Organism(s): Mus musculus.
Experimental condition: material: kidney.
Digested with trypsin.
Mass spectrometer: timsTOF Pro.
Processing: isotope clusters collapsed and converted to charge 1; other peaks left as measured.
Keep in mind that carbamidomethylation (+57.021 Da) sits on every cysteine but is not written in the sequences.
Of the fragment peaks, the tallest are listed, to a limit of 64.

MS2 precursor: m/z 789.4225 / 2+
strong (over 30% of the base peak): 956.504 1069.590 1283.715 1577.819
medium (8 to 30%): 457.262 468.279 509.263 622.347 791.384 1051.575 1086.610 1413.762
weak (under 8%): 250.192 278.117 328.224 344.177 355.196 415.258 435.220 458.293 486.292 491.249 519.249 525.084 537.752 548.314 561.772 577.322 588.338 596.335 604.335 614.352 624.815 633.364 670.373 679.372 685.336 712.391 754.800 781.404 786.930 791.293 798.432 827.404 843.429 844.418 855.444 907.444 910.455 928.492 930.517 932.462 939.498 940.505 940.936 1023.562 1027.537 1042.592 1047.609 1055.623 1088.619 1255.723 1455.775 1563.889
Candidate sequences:
* LTGTIQNDILK(+86.04)EF - probable, 90%
Mods: hydroxyisobutyrylation on K11; Formula: C71H116N16O24; Calculated mass: 1576.8348 Da; Precursor mass error: -2.8 ppm; Explained intensity: 43%; Bond coverage: 6 of 12; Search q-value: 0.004; From protein: Methylmalonyl-CoA mutase, mitochondrial (Mmut, P16332); Organism: Mus musculus; Cleavage: one end was not made by the enzyme; Stretches of unproven order: L1-I5, N7-D8, E12-F13
Ion assignments: {"b11": 1283.715, "b10": 1069.590, "b9": 956.504, "y3": 509.263, "b10-18": 1051.575, "y4": 622.347, "b5-18": 468.279, "b6": 614.352, "b8": 843.429, "y3-18": 491.249, "b6-18": 596.335, "a11": 1255.723, "b4-18": 355.196, "b11-18^2": 633.364, "int(LK(+86.04))": 328.224, "b5": 486.292, "y4-18": 604.335}